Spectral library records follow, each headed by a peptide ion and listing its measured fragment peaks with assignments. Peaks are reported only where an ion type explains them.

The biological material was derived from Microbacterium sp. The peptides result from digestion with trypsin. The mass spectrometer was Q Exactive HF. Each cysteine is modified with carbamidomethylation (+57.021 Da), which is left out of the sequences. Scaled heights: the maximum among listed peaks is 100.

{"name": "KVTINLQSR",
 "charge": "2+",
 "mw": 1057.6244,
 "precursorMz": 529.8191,
 "peak_mz": [84.081, 175.119, 617.337, 831.463, 930.547],
 "ab": [75, 54, 23, 100, 25],
 "label": ["immonium K-NH3", "y1", "y5", "y7", "y8"]}
Confidence: 99%

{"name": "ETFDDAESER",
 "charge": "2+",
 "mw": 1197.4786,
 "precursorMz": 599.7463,
 "peak_mz": [120.081, 175.119, 203.104, 213.087, 231.100, 378.130, 391.194, 520.237, 591.275, 706.300, 821.328, 968.396],
 "ab": [100, 22, 18, 12, 12, 12, 18, 18, 35, 47, 56, 20],
 "label": ["immonium F", "y1", "a2", "b2-H2O", "b2", "internal-FDD", "y3", "y4", "y5", "y6", "y7", "y8"]}
Confidence: 99%